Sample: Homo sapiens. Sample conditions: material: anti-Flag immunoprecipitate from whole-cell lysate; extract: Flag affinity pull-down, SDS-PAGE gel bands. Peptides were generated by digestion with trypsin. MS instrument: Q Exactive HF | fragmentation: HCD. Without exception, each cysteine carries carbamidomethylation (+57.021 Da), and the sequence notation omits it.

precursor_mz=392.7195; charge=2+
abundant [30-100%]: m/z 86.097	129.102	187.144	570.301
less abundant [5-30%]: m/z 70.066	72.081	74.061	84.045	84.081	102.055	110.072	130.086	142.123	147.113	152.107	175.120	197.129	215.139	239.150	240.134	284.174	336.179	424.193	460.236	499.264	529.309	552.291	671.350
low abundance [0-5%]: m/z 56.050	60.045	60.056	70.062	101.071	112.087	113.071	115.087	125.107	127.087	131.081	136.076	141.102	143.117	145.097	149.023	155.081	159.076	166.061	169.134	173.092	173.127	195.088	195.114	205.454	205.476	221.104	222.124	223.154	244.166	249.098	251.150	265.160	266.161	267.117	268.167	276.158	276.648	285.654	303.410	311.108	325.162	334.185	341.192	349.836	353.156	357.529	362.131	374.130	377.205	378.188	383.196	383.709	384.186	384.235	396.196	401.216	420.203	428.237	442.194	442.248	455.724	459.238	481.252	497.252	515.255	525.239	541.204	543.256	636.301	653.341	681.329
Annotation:
147.113,y1 +K
284.174,y2 +H
341.192,y3 +G
499.264,y5 +GT
570.301,y6 +A
285.654,y6^2
671.350,y7 +T
336.179,y7^2
215.139,b2 +LT
129.102,y1-18
130.086,y1-17
266.161,y2-18
481.252,y5-18
552.291,y6-18
276.648,y6-18^2
653.341,y7-18
197.129,b2-18
268.167,b3-18
187.144,a2
131.081,internal GT-28
145.097,internal TA-28
155.081,internal TA-18
159.076,internal GT
173.092,internal TA
195.088,internal GH
353.156,internal GTGH
74.061,imm. T
84.081,imm. K-17
86.097,imm. L/I
110.072,imm. H
Candidate: LTAGTGHK 0.99
Modified residues: none; Chemical formula: C33H57N11O11; Precursor mass error: +0.7 ppm; Explained intensity: 64%; Backbone bonds with an ion: 6 of 7; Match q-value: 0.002; Protein: Nuclear pore complex protein Nup160 (NUP160, Q12769); Order taken from the database: G4-T5